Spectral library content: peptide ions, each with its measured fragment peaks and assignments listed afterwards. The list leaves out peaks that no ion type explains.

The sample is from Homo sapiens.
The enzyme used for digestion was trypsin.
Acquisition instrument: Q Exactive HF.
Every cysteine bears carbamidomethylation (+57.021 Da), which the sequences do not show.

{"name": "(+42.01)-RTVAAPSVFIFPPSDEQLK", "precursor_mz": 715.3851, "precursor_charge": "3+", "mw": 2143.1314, "mzs": [171.112, 173.128, 185.093, 195.112, 201.123, 217.133, 219.149, 233.165, 245.129, 247.144, 260.196, 261.159, 300.120, 354.194, 371.230, 388.256, 397.168, 403.730, 408.706, 412.733, 457.234, 486.268, 517.298, 526.212, 530.766, 541.312, 542.808, 557.220, 632.322, 670.305, 707.386, 719.353, 725.393, 796.469, 806.450, 816.409, 824.461, 895.448, 896.438, 913.460, 943.536, 971.529, 1042.513, 1056.617, 1060.528, 1084.613, 1203.689, 1231.680], "intensities": [1, 2, 1, 1, 2, 5, 4, 4, 4, 2, 2, 4, 2, 2, 1, 2, 5, 6, 6, 3, 27, 3, 6, 3, 1, 4, 1, 2, 3, 4, 8, 6, 8, 8, 1, 37, 59, 7, 4, 100, 9, 71, 2, 15, 23, 34, 10, 19], "ion": ["internal VA", "internal TV-CO", "internal PS", "internal PP", "internal TV", "internal FP-CO", "internal VF-CO", "internal FI-CO", "internal FP", "internal VF", "y(2)+", "internal FI", "internal PSD", "b(7)-H2O++", "y(3)-NH3+", "y(3)+", "internal PPSD", "b(8)-H2O++", "y(7)++", "b(8)++", "y(8)++", "b(9)++", "y(4)+", "internal PPSDE", "y(9)++", "b(5)+", "b(10)++", "internal PSDEQ", "y(5)+", "internal PSDEQL", "b(7)-H2O+", "y(6)+", "b(7)+", "a(8)+", "b(8)-H2O+", "y(7)+", "b(8)+", "y(8)-H2O+", "y(8)-NH3+", "y(8)+", "a(9)+", "b(9)+", "y(9)-H2O+", "a(10)+", "y(9)+", "b(10)+", "a(11)+", "b(11)+"]}
Est. probability: 99%